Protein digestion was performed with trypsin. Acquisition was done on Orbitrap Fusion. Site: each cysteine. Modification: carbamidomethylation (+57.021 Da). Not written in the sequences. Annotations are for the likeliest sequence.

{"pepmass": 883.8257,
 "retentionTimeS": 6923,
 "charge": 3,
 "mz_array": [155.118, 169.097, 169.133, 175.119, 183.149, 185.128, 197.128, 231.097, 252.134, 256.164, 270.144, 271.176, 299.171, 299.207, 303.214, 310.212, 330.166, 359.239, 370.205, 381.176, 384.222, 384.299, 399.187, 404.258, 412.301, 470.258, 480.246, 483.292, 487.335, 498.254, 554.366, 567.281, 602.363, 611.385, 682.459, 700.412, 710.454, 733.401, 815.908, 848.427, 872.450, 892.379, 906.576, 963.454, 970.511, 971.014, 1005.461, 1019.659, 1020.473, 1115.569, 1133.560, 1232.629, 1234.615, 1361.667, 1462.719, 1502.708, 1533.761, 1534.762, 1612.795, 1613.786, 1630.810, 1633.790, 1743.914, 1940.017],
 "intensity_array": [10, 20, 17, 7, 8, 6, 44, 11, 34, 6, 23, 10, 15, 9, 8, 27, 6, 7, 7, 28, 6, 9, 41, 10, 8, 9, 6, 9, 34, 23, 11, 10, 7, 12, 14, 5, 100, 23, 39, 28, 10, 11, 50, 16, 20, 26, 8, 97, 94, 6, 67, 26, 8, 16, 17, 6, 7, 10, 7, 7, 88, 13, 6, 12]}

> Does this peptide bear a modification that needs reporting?
The answer is no.

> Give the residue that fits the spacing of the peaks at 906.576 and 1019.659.
The residue matching the gap of 113.083 is leucine or isoleucine (L/I), residue mass 113.084.

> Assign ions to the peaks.
b8 710.454; b11 1019.659; y9 1020.473; y15 1630.810; y10 1133.560; b10 906.576; internal-VP 197.128; internal-PATE 399.187; y15²⁺ 815.908; internal-PAT-H2O 252.134; y4 487.335; y7 848.427; internal-PVI 310.212; y11 1232.629; y18²⁺ M+1 971.014; y6 733.401; internal-PATEV 498.254; internal-PAT 270.144; internal-PA 169.097; y18²⁺ 970.511; internal-VP-CO 169.133; y13 1462.719; y8 963.454; y12 1361.667; internal-AAGV 299.171; a8 682.459; y18 1940.017; b7 611.385; b6 554.366; internal-TE 231.097; b9²⁺ 404.258; y10²⁺ 567.281; y14 M+1 1534.762; y16²⁺ 872.450; b3 299.207; y2 303.214; y5 602.363; y15-NH3 1613.786; y14 1533.761; y15-H2O 1612.795; internal-TEV 330.166; internal-AI 185.128; internal-AIA 256.164; b15-H2O²⁺ 700.412

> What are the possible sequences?
KVAIAAGVPVIPATEVLGDDMDAIRK
Match probability: 99%
Alternatives: -

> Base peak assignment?
That peak, m/z 710.454, is b8: the first 8 residues (KVAIAAGV), charge 1+.